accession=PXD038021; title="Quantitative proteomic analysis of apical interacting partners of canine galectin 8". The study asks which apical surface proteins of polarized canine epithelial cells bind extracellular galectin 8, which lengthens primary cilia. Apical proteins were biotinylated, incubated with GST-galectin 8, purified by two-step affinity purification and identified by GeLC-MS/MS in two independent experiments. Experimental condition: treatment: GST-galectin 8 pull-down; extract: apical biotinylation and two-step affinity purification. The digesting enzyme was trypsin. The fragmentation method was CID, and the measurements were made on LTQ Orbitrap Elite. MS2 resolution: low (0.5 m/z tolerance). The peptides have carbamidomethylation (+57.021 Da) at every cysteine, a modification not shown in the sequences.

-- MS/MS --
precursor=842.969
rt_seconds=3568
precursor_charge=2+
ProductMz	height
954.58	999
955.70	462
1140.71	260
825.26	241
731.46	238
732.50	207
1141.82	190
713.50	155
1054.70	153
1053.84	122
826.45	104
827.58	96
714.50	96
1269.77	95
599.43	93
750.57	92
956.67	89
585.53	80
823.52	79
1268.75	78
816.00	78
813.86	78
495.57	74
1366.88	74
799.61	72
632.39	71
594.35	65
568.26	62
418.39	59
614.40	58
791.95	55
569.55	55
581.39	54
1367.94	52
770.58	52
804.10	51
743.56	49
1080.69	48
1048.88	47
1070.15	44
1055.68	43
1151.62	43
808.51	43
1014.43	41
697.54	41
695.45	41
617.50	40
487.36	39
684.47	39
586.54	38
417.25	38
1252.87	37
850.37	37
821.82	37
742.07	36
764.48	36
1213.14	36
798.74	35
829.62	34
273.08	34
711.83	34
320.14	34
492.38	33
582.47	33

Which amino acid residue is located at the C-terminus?
The residue is lysine (K).

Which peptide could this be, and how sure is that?
GIFVQSVLPYYVATK (prob. 0.99)

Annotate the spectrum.
954.58 = y8; 955.70 = y8 M+1; 1140.71 = y10; 731.46 = b7; 1141.82 = y10 M+1; 713.50 = b7-H2O; 1053.84 = y9; 823.52 = y7-H2O; 1268.75 = y11; 1366.88 = b12; 632.39 = b6; 418.39 = y4; 614.40 = b6-H2O; 581.39 = y5; 684.47 = y12²⁺; 417.25 = b4

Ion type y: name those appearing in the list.
y4, y5, y8, y9, y10, y11 and y12.

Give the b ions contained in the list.
b4, b6, b7 and b12.